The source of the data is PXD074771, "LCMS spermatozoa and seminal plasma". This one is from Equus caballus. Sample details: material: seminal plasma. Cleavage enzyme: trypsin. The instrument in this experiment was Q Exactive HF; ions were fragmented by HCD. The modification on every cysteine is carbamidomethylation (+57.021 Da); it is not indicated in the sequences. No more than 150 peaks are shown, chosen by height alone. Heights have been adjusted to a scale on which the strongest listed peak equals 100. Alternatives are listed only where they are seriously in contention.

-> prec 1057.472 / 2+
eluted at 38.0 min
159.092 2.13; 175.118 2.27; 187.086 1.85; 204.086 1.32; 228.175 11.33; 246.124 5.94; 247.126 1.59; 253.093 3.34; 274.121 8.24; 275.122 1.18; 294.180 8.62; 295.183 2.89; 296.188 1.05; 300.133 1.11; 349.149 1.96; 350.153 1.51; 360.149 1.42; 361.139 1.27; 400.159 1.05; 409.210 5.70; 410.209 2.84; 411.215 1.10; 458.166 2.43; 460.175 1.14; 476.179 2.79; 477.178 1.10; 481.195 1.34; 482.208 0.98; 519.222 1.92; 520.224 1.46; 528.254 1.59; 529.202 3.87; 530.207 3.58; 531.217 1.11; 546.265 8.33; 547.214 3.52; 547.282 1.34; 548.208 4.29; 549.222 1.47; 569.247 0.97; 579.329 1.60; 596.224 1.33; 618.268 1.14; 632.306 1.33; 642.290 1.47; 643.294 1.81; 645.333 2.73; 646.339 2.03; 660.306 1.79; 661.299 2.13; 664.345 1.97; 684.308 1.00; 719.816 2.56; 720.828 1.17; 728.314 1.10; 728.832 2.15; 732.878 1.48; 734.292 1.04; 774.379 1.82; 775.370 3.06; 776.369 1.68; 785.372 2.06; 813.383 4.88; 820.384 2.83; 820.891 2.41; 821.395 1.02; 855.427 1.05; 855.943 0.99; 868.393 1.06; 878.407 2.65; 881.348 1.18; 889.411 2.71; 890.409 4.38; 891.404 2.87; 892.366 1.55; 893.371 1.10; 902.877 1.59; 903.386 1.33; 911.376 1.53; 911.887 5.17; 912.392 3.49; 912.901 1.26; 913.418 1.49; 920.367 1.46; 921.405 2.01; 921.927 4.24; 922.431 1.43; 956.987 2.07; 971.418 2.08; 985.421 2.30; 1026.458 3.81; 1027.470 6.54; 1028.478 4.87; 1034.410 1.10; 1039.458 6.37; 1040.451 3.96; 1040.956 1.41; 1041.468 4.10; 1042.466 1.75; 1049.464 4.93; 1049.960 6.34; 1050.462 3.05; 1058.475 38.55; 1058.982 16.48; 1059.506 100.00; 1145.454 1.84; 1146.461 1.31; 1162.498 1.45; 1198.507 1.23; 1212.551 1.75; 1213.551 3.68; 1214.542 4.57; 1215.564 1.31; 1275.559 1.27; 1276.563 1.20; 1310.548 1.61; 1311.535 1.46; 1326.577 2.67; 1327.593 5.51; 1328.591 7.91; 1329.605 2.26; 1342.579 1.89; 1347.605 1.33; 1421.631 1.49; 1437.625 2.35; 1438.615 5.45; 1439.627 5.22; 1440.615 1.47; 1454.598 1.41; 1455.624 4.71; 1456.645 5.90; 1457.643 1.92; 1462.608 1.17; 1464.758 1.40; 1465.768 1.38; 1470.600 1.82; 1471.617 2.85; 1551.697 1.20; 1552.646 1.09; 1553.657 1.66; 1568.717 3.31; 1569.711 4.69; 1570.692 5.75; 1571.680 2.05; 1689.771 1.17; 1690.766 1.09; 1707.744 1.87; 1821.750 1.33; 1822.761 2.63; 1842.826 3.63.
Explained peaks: 294.180 y2; 409.210 y3; 546.265 y4; 645.333 y5; 774.379 y6; 889.411 y7; 1026.458 y8; 1212.551 y9; 1326.577 y10; 274.121 b2; 476.179 b4; 547.214 b5; 660.306 b6; 528.254 y4-H2O; 1437.625 y11-NH3; 775.370 y12-H2O^2; 868.393 y14-H2O^2; 458.166 b4-H2O; 529.202 b5-H2O; 642.290 b6-H2O; 246.124 a2; 519.222 a5; 632.306 a6; 400.159 int HDF; 159.092 imm W; 247.126 a2 13C; 275.122 b2 13C; 295.183 y2 13C; 296.188 y2 13C2; 477.178 b4 13C; 646.339 y5 13C
First choice: SWSDAIQNWHDEVHDFK
How sure: near certain
Next best: none found
Theoretical neutral mass: 2112.9290 Da; Intensity explained: 17%; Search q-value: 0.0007; Measured neutral mass: 2112.929 Da; Order not shown by the fragments: S1-W2, S3-D4, F16-K17